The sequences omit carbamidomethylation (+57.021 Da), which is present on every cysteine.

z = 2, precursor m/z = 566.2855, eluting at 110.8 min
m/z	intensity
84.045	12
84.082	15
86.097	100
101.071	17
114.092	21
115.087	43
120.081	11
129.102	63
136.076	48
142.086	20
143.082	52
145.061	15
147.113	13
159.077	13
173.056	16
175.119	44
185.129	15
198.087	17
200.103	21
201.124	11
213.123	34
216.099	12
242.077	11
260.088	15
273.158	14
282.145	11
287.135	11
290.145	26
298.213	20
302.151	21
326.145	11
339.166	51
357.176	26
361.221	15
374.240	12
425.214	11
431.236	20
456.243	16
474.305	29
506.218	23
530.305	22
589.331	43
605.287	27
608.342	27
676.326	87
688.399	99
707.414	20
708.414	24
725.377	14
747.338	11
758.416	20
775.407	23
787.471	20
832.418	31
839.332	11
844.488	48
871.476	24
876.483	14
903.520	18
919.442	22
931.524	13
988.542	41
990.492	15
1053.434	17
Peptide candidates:
#1 (ac)-VASGVAVTDDR (prob. 99%)
Elemental formula: C46H78N14O19 | Theoretical neutral mass: 1130.5568 Da | Error: -0.3 ppm | Explained intensity: 33% | Cleavages seen: 9 of 10 | Neutral mass: 1130.556 Da
Fragment assignments: 114.092 a1, 142.086 b1, 175.119 y1, 185.129 a2, 198.087 ASG-H2O internal, 213.123 b2, 216.099 ASG internal, 282.145 b3-H2O, 290.145 y2, 339.166 b4-H2O, 357.176 b4, 456.243 b5, 506.218 y4, 605.287 y5, 608.342 b7-H2O, 676.326 y6, 775.407 y7, 832.418 y8, 919.442 y9, 990.492 y10
Looks chimeric with: AAGSGVVDLSVR (2+), giving 143.082 b2, 200.103 b3, 287.135 b4, 361.221 y3, 474.305 y4, 589.331 y5, 688.399 y6, 787.471 y7, 844.488 y8, 931.524 y9, 988.542 y10

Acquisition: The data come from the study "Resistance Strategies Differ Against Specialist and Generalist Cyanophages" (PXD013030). Experimental condition: organism: Synechococcus; treatment: cyanophage infection. Protein digestion was performed with trypsin. Instrument: Q Exactive (fragmentation by HCD).